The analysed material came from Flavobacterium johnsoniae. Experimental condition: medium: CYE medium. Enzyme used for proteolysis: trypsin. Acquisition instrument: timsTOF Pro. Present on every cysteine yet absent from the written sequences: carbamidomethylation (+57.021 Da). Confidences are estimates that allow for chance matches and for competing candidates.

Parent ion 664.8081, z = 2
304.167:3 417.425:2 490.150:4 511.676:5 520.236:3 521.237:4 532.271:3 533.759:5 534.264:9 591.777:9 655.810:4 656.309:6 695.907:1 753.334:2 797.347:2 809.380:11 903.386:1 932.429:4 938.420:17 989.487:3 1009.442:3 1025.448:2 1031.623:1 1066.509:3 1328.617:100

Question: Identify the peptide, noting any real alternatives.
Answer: FDKENYVEER - very high, 99%

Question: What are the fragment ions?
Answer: 304.17 y2 | 520.24 b4 | 532.27 y4 | 533.76 y8++ | 655.81 p-H2O++ | 656.31 p-NH3++ | 797.35 b6 | 809.38 y6 | 938.42 y7 | 1025.45 b8 | 1066.51 y8

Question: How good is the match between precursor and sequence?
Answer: Referenced to the computed m/z of 664.8095, the error is -2.1 ppm.

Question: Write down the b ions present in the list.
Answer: b4, b6 and b8.